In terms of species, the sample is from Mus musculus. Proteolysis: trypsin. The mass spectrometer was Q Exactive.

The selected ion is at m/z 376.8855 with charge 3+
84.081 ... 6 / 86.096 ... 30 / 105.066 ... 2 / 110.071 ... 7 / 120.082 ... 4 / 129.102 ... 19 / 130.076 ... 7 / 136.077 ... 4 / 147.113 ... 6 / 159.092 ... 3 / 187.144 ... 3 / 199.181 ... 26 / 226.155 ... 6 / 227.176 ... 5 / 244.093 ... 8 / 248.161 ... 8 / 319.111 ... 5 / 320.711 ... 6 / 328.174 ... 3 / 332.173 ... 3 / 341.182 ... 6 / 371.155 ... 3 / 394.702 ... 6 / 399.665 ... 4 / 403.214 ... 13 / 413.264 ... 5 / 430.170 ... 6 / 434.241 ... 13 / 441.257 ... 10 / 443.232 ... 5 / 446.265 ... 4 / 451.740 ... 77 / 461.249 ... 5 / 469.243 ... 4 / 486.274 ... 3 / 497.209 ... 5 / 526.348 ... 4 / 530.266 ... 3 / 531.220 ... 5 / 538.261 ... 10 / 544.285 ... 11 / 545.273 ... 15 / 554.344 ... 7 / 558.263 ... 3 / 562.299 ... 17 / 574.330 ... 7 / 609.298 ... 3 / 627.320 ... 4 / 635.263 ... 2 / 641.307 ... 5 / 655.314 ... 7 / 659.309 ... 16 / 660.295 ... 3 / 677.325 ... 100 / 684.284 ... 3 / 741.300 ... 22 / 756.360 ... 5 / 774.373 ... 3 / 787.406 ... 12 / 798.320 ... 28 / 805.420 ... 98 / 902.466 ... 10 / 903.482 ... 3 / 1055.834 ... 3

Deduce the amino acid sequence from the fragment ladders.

In neutral form, the 3+ precursor at m/z 376.8855 has a mass of 1127.635 Da.

From a start of water plus a proton (19.018), the y ions read from the C-terminal end:
y1 147.113: +128.095 = K
y2 248.161: +101.048 = T
y3 434.241: +186.080 = W
y4 562.299: +128.058 = Q
y5 677.325: +115.026 = D
y6 805.420: +128.095 = K
y7 902.466: +97.046 = P
The last y ion falls 226.18 short of MH+, which corresponds to possibly L/I + L/I

Together the steps give <gap 226.18>PKDQWTK, with each open stretch written as its mass.

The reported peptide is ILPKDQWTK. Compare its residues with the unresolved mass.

226.18 Da is IL, whose residues add up to 226.168.
Total: 1127.634 Da calculated, 1127.635 Da from the precursor.

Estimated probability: 99%
Peak identities: 84.081: immonium K-NH3, 86.096: immonium L/I, 129.102: y1-H2O, 147.113: y1, 159.092: immonium W, 199.181: a2, 226.155: internal PK, 227.176: b2, 244.093: internal DQ, 248.161: y2, 341.182: internal PKD, 394.702: y6-NH3++, 403.214: y6++, 430.170: internal DQW, 434.241: y3, 443.232: y7-NH3++, 451.740: y7++, 469.243: internal PKDQ, 531.220: internal DQWT, 544.285: y4-H2O, 545.273: y4-NH3, 558.263: internal KDQW, 562.299: y4, 659.309: y5-H2O, 660.295: y5-NH3, 677.325: y5, 787.406: y6-H2O, 805.420: y6, 902.466: y7